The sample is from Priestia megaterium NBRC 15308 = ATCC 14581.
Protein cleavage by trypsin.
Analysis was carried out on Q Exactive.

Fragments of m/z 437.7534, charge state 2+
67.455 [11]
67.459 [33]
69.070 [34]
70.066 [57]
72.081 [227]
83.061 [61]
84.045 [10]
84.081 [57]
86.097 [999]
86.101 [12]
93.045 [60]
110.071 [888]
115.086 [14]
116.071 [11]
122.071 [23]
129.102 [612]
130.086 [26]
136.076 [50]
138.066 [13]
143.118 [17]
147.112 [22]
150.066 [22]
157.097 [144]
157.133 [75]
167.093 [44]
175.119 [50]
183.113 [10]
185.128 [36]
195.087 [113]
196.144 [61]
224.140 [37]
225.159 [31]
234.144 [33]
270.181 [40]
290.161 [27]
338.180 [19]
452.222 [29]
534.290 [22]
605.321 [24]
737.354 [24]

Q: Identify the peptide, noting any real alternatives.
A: GVIASGGVSK (firm, 98%)

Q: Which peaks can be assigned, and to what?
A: imm(V) (72.081), imm(K-NH3) (84.081), imm(L/I) (86.097), a2 (129.102), y1-NH3 (130.086), y1 (147.112), b2 (157.097), IA-CO internal (157.133), IA internal (185.128), y2 (234.144), b3 (270.181), y6 (534.290), y7 (605.321)

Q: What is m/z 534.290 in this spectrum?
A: The ion observed at m/z 534.290 is y6. It represents the last 6 residues (SGGVSK), charge 1+.

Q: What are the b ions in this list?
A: b2 and b3.